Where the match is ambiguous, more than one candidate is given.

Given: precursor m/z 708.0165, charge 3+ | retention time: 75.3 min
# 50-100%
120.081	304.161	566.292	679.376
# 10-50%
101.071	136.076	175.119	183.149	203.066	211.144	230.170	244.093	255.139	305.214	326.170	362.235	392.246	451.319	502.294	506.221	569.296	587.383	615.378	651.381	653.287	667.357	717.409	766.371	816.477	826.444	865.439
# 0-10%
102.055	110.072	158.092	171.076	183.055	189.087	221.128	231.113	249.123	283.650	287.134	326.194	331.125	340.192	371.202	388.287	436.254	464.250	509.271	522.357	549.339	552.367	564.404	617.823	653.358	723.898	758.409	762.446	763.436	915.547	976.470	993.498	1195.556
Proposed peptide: [TMTpro]-GM[Oxidation]GLFTSDQVLFSDER
Probability: 0.99
Mods: a TMTpro tag on the N-terminus and oxidation on M2
Chemical formula: C86[13C]7H145N21[15N]2O31S
Share of listed intensity explained: 63%
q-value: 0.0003
Order not fixed by the main ion series: S7-D8, S13-D14
Fragment ions: 175.119 is y1+, 304.161 is y2+, 506.221 is y4+, 653.287 is y5+, 766.371 is y6+, 865.439 is y7+, 993.498 is y8+, 1195.556 is y10+, 362.235 is b1+, 509.271 is b2+, 566.292 is b3+, 679.376 is b4+, 826.444 is b5+, 158.092 is y1-NH3+, 287.134 is y2-NH3+, 976.470 is y8-NH3+, 502.294 is b3-CH4SO+, 615.378 is b4-CH4SO+, 762.446 is b5-CH4SO+, 651.381 is a4+, 171.076 is TS-H2O internal, 189.087 is TS internal, 203.066 is SD internal, 221.128 is FT-CO internal, 231.113 is FT-H2O internal, 244.093 is DQ internal, 249.123 is FT internal, 331.125 is SDQ internal, 101.071 is Imm-Q, 102.055 is Imm-E, 120.081 is Imm-F, 305.214 is tag ion

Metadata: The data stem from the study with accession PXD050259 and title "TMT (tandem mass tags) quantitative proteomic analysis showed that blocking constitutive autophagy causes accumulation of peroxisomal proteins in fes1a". Species sampled: Arabidopsis thaliana. Recorded for this sample: material: seedlings; medium: MS solid medium. Cleavage enzyme: trypsin. Tandem mass spectra were obtained on Q Exactive HF by means of HCD fragmentation.